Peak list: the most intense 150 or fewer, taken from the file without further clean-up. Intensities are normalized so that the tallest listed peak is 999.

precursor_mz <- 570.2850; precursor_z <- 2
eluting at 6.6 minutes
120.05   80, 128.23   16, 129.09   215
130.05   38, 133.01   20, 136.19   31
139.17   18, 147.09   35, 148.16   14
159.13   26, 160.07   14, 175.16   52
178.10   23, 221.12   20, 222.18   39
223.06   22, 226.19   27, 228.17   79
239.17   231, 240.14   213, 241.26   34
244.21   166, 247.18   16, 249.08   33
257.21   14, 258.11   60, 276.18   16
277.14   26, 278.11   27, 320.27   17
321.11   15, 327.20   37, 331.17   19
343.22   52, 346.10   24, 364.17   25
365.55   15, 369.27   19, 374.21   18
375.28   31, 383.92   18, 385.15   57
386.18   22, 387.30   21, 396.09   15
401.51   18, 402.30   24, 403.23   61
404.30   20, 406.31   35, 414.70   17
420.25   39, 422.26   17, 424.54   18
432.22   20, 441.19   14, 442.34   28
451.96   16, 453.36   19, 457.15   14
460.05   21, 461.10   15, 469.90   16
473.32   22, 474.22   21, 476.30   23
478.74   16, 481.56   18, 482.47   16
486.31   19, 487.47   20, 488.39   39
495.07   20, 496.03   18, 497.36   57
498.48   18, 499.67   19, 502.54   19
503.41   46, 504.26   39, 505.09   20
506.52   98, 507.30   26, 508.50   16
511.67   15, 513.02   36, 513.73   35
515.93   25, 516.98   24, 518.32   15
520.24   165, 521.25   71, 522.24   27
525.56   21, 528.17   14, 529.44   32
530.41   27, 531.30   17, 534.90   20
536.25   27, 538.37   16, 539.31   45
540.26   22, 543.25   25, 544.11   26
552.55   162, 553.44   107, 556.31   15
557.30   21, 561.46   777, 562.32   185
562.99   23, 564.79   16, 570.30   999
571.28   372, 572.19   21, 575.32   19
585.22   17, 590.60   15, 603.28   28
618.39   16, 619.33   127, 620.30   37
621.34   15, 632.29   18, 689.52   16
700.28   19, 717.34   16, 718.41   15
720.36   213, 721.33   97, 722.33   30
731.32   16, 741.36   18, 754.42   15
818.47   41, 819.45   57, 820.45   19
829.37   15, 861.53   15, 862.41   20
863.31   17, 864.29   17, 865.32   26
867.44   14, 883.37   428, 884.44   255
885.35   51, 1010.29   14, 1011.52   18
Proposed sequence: QKYTVNQCR [99%]
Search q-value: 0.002
Source protein: Ceruloplasmin (CP, P00450)
Position in protein: 711-719
Measured neutral mass: 1138.555 Da
What each peak is:
- 175.16: y1
- 239.17: b2-H2O
- 278.11: y2
- 402.30: b3-H2O
- 403.23: b3-NH3
- 404.30: b3-NH3 M+1
- 420.25: b3
- 506.52: y8++
- 520.24: y4
- 561.46: precursor-H2O++
- 603.28: b5-NH3
- 619.33: y5
- 717.34: b6-NH3
- 720.36: y6
- 721.33: y6 M+1
- 862.41: b7
- 883.37: y7
- 884.44: y7 M+1
- 1011.52: y8

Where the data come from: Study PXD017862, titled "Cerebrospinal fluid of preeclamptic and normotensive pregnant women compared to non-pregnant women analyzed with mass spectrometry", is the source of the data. The biological source of the sample is Homo sapiens. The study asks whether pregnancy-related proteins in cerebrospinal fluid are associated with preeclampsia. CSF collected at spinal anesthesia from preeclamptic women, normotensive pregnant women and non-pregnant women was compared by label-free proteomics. Experimental condition: material: cerebrospinal fluid; clinical group: non-pregnant. Cleavage enzyme: trypsin. Mass spectrometer: Orbitrap Fusion Lumos. Fragmentation method: HCD. Fragment m/z values are accurate only to about 0.5.